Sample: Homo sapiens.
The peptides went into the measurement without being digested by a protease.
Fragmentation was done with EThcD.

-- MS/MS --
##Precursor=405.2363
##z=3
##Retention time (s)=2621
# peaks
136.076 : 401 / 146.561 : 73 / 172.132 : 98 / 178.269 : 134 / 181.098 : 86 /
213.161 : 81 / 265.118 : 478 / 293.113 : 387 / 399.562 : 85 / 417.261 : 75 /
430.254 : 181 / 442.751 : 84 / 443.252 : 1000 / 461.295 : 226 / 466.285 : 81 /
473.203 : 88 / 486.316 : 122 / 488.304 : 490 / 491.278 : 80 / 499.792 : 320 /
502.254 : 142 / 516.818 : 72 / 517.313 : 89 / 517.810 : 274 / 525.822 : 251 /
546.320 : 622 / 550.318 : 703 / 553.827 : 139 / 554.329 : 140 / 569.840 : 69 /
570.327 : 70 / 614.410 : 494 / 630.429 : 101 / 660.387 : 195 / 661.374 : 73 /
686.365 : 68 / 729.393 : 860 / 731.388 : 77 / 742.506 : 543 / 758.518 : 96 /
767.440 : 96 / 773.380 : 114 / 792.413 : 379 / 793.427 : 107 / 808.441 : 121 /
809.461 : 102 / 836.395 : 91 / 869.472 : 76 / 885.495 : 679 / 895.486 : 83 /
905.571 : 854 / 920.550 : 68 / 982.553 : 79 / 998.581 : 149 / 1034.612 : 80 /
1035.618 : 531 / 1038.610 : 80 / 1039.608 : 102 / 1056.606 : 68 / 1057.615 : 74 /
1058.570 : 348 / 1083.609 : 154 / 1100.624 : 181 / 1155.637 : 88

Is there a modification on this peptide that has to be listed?
Nope.

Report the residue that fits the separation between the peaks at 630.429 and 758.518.
A residue mass of 128.095, that of lysine (K), matches the observed gap of 128.089.

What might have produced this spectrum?
YEYKKRLTL
Probability: 0.99

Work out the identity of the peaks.
630.429 is y5; 758.518 is y6; 461.295 is y7 2+; 525.822 is y8 2+; 486.316 is z4; 614.410 is z5; 742.506 is z6; 905.571 is z7; 1034.612 is z8; 517.810 is z8 2+; 293.113 is b2; 491.278 is b7 2+; 181.098 is c1; 473.203 is c3; 729.393 is c5; 885.495 is c6; 443.252 is c6 2+; 998.581 is c7; 499.792 is c7 2+; 550.318 is c8 2+; 516.818 is y8-H2O 2+; 1035.618 is z8+H; 265.118 is a2; 399.562 is prec-NH3 3+; 136.076 is Imm-Y